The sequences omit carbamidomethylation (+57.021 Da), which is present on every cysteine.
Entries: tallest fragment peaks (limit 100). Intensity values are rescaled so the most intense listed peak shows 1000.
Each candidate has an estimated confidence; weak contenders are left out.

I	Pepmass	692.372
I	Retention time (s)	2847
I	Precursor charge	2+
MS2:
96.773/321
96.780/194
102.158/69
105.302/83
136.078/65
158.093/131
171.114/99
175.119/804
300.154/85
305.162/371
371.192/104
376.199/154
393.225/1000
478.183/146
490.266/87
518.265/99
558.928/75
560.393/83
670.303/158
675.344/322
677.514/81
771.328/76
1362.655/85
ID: LGEALNIYTPHR
Chance of being right: 90%
Close rivals: none found
Chemical formula: C62H98N18O18
Theoretical neutral mass: 1382.7306 Da
Matched intensity: 27%
Bond coverage: 4 of 11
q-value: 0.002
Protein's organism: Bacillus subtilis
Stretches of unproven order: L1-G2, L5-H11
Labelled peaks: y1 = 175.119; y1-NH3 = 158.093; b4 = 371.192; b2 = 171.114; b3 = 300.154; Imm-Y = 136.078

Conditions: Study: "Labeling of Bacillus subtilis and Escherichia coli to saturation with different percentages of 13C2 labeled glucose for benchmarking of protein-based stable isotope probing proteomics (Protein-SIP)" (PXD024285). Species listed for the study: Escherichia coli and Bacillus subtilis subsp. subtilis 6051-HGW. Conditions of this sample: strain: K12; material: cells; medium: M9 minimal medium with glucose; treatment: glucose-2-13C labeling; dose: 0% 13C2 glucose (natural abundance). Protease: trypsin. The peptide ions were fragmented by HCD; the mass spectrometer was Q Exactive Plus.